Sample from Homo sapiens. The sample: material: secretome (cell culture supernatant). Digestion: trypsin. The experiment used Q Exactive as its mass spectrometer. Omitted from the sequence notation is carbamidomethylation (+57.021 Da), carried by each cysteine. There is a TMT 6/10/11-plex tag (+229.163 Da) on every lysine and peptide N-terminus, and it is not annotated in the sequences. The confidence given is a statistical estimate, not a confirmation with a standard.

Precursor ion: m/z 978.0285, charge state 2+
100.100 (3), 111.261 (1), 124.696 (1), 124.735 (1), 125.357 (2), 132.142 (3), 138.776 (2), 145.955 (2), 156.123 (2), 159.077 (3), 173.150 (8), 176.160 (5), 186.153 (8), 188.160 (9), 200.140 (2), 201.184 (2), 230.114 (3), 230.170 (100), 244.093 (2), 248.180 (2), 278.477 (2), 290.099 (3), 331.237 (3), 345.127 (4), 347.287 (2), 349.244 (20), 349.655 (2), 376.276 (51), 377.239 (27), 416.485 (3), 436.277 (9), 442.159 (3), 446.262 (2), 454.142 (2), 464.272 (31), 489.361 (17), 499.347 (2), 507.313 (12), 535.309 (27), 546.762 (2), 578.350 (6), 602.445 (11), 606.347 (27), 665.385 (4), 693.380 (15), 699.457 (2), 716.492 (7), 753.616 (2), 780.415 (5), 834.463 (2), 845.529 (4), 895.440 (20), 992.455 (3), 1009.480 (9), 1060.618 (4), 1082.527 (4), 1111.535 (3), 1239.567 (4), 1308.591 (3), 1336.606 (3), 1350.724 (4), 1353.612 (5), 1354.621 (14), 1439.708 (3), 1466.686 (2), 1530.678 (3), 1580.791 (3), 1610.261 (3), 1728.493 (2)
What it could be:
  FSAASSDNTENLIK: 99%
Mods: only the fixed ones; Formula: C79[13C]8H141N19[15N]2O29; Precursor error: +0.6 ppm; Share of listed intensity explained: 77%; Species: Homo sapiens; Neutral mass: 1954.042 Da; Order not shown by the fragments: none
Matched peaks:
  376.276 y1
  489.361 y2
  602.445 y3
  716.492 y4
  845.529 y5
  1060.618 y7
  377.239 b1
  464.272 b2
  535.309 b3
  606.347 b4
  693.380 b5
  780.415 b6
  895.440 b7
  1009.480 b8
  1239.567 b10
  1353.612 b11
  1466.686 b12
  699.457 y4-NH3
  446.262 b2-H2O
  992.455 b8-NH3
  349.244 a1
  436.277 a2
  507.313 a3
  578.350 a4
  665.385 a5
  159.077 int. SA
  230.114 int. SAA
  244.093 int. EN
  290.099 int. SSD
  230.170 tag ion